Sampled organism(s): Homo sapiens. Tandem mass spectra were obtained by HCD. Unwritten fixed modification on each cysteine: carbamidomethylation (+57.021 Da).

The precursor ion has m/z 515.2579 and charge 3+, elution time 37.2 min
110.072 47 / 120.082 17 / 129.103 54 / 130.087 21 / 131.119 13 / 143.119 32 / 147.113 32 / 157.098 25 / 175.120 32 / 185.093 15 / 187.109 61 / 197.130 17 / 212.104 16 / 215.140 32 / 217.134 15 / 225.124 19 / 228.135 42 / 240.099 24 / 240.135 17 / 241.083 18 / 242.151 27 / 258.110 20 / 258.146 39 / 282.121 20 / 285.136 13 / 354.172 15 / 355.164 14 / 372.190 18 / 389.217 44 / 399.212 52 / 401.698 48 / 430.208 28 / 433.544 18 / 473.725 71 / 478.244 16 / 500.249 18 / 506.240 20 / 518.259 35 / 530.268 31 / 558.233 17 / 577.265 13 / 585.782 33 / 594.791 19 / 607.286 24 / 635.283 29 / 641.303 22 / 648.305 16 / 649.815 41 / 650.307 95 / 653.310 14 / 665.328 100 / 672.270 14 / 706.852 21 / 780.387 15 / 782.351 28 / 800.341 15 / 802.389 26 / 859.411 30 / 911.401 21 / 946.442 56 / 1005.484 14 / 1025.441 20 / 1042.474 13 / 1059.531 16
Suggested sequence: GGLQELSGHFENQK
Probability correct: 99%
PTMs: none
Intensity explained: 61%
Cleavages seen: 10 of 13
Protein's organism: Homo sapiens
Order taken from the database: G1-L3, N12-Q13
Peaks accounted for: y_5 = 665.328 | y_11-NH3^2 = 650.307 | y_8^2 = 473.725 | y_8 = 946.442 | y_1-H2O = 129.103 | y_6^2 = 401.698 | Imm-H = 110.072 | y_3 = 389.217 | b_3 = 228.135 | y_11-H2O^2 = 649.815 | y_2-NH3 = 258.146 | y_4 = 518.259 | y_10-H2O^2 = 585.782 | y_1 = 147.113 | y_9^2 = 530.268 | y_7 = 859.411 | y_7^2 = 430.208 | internal LQ = 242.151 | y_6 = 802.389 | internal QE-H2O = 240.099 | y_1-NH3 = 130.087 | y_12-NH3^2 = 706.852 | internal QE = 258.110 | internal SGH = 282.121 | y_10^2 = 594.791 | y_3-NH3 = 372.190 | y_4-H2O = 500.249 | Imm-F = 120.082 | y_5-NH3 = 648.305 | y_9 = 1059.531 | internal HF = 285.136